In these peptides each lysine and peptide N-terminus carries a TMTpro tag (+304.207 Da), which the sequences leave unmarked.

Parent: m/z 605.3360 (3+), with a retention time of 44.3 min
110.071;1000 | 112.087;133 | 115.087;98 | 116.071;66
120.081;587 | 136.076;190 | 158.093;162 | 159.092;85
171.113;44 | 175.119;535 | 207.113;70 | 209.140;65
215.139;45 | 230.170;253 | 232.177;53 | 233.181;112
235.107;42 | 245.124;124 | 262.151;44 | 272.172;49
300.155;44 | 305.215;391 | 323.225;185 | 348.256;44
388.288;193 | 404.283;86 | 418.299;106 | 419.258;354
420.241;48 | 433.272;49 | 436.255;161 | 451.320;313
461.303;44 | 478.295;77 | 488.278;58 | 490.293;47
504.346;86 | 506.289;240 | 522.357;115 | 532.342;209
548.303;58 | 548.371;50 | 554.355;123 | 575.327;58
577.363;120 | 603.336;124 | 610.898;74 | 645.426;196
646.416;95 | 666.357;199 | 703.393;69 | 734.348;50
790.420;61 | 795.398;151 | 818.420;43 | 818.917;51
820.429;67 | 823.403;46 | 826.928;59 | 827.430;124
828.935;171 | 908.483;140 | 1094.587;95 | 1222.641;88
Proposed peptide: MRQSVLEGLSFSR [99%]
Mods: only the fixed ones
Formula: C72[13C]7H133N21[15N]2O23S
Precursor mass error: +1.1 ppm
Bond coverage: 10 of 12
Organism: Homo sapiens
Measured neutral mass: 1812.986 Da
Order not fixed by the main ion series: S4-V5, L9-S10
Labelled peaks: 112.087 is imm. R-NH3, 120.081 is imm. F, 158.093 is y1-NH3, 175.119 is y1, 245.124 is y2-NH3, 262.151 is y2, 300.155 is internal LEG, 305.215 is cleaved tag, 436.255 is b1, 575.327 is b2-NH3, 603.336 is b8²⁺, 666.357 is y6, 703.393 is b10²⁺, 790.420 is b4-NH3, 795.398 is y7, 908.483 is y8, 1094.587 is y10, 1222.641 is y11

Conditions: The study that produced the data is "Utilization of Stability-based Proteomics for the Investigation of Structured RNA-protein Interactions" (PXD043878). Organism: Homo sapiens. Sample details: strain: LNCaP; material: nuclear lysate. Cleaved with trypsin. Which instrument and fragmentation? Orbitrap Exploris 480 and HCD.